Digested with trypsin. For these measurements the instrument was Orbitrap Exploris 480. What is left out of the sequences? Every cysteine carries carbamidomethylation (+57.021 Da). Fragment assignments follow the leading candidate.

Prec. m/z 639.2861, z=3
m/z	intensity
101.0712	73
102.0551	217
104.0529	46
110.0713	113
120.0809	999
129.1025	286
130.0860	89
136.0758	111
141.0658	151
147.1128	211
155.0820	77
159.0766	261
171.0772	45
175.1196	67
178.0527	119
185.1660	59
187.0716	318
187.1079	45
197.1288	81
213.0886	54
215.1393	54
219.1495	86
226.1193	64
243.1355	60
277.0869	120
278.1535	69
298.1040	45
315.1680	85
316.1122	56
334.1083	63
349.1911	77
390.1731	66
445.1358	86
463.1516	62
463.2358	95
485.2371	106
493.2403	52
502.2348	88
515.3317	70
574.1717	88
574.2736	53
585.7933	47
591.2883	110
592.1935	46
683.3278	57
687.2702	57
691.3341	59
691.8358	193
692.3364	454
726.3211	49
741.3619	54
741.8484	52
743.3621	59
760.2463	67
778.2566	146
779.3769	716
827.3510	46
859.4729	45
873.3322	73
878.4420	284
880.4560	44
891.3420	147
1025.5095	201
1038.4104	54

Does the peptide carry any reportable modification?
Yes. To report: oxidation on M6.

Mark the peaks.
147.1128 → y1 +K
278.1535 → y2 +M
349.1911 → y3 +A
463.2358 → y4 +N
591.2883 → y5 +Q
692.3364 → y6 +T
779.3769 → y7 +S
878.4420 → y8 +V
1025.5095 → y9 +F
187.0716 → b2 +GE
316.1122 → b3 +E
778.2566 → b7
891.3420 → b8 +L
1038.4104 → b9 +F
129.1025 → y1-H2O
130.0860 → y1-NH3
298.1040 → b3-H2O
760.2463 → b7-H2O
873.3322 → b8-H2O
159.0766 → a2
187.1079 → int(VS)
215.1393 → int(EL-CO)
243.1355 → int(EL)
277.0869 → int(EM(+15.99))
334.1083 → int(GEM(+15.99))
390.1731 → int(M(+15.99)EL)
463.1516 → int(EGEM(+15.99))
101.0712 → immonium Q
102.0551 → immonium E
104.0529 → immonium M
120.0809 → immonium F

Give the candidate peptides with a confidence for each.
GEEGEM(+15.99)ELFVSTQNAMK
Match probability: 99%
Runners-up: none found

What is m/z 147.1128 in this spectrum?
For m/z 147.1128, the assignment is y1: the last residue (K), charge 1+.

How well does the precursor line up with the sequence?
The calculated value is m/z 639.2853, and the resulting error is +1.3 ppm.

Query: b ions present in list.
b2, b3, b7, b8 and b9.

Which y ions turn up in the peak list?
y1, y2, y3, y4, y5, y6, y7, y8 and y9.